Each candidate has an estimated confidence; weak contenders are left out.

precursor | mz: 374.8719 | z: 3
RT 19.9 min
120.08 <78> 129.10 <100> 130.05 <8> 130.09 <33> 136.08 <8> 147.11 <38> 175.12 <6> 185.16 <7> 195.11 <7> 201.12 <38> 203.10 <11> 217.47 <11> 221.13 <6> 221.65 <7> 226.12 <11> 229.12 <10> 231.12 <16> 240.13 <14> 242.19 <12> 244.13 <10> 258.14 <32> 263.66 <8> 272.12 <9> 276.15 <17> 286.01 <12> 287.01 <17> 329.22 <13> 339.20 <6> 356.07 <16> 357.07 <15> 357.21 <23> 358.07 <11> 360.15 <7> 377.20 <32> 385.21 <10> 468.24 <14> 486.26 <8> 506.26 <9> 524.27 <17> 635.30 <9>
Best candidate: LKDIEFTEK
Chance of being right: 0.99
Runners-up: nothing close
Precursor error: -2.6 ppm | Protein: Obg-like ATPase 1 (AA0117_g406, A0A177DR45) | Precursor neutral mass: 1121.594 Da
Peak labels:
- 120.08: imm. F
- 129.10: y1-H2O
- 130.09: y1-NH3
- 147.11: y1
- 201.12: int(DI-CO)
- 229.12: int(DI)
- 242.19: b2
- 244.13: int(KD)
- 258.14: y2-H2O
- 276.15: y2
- 329.22: a3
- 339.20: b3-H2O
- 357.21: b3
- 377.20: y3
- 486.26: int(KDIE)
- 506.26: y4-H2O
- 524.27: y4
- 635.30: y5-H2O

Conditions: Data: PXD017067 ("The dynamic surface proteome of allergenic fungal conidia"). Recorded for this sample: organism: Alternaria alternata; material: resting conidia. Proteolysis was carried out with trypsin. Acquisition was done on Q Exactive.